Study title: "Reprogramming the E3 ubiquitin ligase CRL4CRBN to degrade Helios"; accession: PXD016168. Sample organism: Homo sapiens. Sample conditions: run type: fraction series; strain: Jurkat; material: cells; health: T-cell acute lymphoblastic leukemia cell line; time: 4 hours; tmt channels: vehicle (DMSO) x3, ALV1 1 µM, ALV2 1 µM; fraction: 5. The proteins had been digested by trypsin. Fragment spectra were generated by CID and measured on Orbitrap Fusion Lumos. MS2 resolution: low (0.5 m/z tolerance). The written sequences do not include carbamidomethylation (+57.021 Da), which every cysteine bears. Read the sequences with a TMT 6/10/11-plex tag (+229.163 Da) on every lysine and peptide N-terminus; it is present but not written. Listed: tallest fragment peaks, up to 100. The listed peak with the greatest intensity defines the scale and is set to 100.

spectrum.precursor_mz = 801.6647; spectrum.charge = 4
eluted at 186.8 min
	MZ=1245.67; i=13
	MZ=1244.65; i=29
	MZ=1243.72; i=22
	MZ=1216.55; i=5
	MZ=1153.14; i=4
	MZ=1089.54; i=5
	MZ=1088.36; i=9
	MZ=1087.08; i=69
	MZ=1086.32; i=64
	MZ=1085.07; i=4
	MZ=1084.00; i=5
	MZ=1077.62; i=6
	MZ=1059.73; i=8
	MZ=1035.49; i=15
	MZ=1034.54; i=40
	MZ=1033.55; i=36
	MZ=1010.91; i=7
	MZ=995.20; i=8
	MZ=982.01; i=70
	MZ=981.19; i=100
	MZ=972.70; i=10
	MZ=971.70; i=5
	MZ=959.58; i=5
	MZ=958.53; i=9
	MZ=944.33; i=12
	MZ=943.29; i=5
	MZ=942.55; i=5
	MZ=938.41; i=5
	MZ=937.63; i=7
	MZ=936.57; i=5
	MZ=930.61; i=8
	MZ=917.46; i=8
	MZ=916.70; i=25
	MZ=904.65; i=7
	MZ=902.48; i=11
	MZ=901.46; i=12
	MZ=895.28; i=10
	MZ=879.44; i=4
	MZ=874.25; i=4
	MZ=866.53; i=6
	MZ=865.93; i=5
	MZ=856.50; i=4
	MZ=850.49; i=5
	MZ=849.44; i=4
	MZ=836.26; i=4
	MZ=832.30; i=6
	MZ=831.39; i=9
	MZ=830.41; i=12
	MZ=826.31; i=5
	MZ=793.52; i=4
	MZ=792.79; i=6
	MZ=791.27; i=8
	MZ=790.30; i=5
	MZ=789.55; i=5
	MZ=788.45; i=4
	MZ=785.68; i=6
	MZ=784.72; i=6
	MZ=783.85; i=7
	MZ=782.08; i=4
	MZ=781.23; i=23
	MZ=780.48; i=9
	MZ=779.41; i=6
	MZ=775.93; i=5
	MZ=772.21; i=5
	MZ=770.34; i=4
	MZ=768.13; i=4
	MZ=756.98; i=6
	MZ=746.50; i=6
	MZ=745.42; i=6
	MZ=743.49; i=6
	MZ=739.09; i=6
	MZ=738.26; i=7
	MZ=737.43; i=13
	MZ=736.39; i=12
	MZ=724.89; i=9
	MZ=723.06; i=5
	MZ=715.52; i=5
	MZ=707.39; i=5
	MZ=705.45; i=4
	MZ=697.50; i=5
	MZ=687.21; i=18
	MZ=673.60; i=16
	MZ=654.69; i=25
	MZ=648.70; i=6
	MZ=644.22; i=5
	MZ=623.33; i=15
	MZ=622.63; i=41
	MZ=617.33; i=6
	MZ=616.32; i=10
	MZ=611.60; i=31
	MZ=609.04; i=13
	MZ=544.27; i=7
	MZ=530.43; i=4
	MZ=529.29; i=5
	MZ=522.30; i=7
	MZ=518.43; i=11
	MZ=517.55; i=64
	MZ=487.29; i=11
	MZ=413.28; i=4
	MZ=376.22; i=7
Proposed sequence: GLEDGEAGEEEEKEPLPSLDVFLSR
P(correct): 99%
Chemical formula: C134[13C]8H225N31[15N]2O50
Calculated monoisotopic mass: 3202.6287 Da
Error: +0.3 ppm
Source protein: Splicing factor ESS-2 homolog (ESS2, Q96DF8)
Position in protein: 130-154
Residues the ladder does not order: G1-E3, D4-E6, E11-K13, P15-L16, D20-V21, F22-R25
Marked peaks: 517.55 is y_9^2+, 522.30 is y_4, 529.29 is b_3, 616.32 is a_4, 622.63 is y_11^2+, 687.21 is y_12^2+, 736.39 is y_6, 830.41 is b_6, 849.44 is y_7, 901.46 is b_7, 916.70 is b_13^2+, 936.57 is y_8, 958.53 is b_8, 959.58 is b_8 isotope, 981.19 is b_14^2+, 1033.55 is y_9, 1086.32 is b_16^2+, 1216.55 is b_10, 1243.72 is y_11